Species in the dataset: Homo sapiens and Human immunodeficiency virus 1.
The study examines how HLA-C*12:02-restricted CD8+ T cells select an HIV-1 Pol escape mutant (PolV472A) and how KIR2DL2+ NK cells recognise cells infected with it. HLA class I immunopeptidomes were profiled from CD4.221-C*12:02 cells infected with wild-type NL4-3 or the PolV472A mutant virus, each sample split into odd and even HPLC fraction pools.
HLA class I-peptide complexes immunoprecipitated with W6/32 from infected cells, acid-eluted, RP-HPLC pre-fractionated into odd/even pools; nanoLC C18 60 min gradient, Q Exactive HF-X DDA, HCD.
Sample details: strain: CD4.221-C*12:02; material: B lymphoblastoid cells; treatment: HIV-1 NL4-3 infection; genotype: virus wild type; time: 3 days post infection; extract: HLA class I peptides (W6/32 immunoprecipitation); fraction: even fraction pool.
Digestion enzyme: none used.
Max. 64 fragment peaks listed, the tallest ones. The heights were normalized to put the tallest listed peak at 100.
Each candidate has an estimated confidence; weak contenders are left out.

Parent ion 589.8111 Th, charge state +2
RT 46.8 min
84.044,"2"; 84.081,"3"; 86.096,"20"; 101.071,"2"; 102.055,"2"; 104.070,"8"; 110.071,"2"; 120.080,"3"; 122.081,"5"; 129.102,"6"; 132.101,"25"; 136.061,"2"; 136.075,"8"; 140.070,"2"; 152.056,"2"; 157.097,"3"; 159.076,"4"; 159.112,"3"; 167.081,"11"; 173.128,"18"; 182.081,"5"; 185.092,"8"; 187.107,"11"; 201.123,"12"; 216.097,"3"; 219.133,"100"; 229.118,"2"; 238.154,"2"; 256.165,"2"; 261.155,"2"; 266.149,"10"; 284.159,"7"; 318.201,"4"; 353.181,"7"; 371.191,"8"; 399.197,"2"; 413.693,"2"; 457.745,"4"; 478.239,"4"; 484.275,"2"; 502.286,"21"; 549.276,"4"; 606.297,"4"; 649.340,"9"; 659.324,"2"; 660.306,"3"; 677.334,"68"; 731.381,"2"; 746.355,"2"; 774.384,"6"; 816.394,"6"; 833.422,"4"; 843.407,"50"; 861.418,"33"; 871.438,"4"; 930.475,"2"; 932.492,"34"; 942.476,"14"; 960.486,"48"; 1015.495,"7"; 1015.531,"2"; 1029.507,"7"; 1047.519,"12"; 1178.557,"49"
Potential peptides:
#1 ASYRAQPSVSL - 99%
Modifications: none | Chemical formula: C51H83N15O17 | Calculated mass: 1177.6091 Da | Precursor error: -1.3 ppm | Bonds covered: 8 of 10 | Protein: RNA-binding protein 14 (RBM14, Q96PK6) | Position in protein: 271-281 | Measured neutral mass: 1177.608 Da | Residues the ladder does not order: A1-S2, Y3-R4
Ion assignments: 132.10: y1+, 219.13: y2+, 318.20: y3+, 502.29: y5+, 159.08: b2+, 478.24: b4+, 549.28: b5+, 677.33: b6+, 774.38: b7+, 861.42: b8+, 960.49: b9+, 1047.52: b10+, 201.12: y2-H2O+, 484.28: y5-H2O+, 659.32: b6-H2O+, 660.31: b6-NH3+, 843.41: b8-H2O+, 942.48: b9-H2O+, 1029.51: b10-H2O+, 649.34: a6+, 833.42: a8+, 932.49: a9+, 157.10: internal-PS-CO, 159.11: internal-SV-CO, 167.08: internal-PS-H2O, 185.09: internal-PS, 187.11: internal-SV, 266.15: internal-PSV-H2O, 284.16: internal-PSV, 371.19: internal-PSVS, 84.04: Imm-Q-NH3, 86.10: Imm-L/I, 101.07: Imm-Q, 136.08: Imm-Y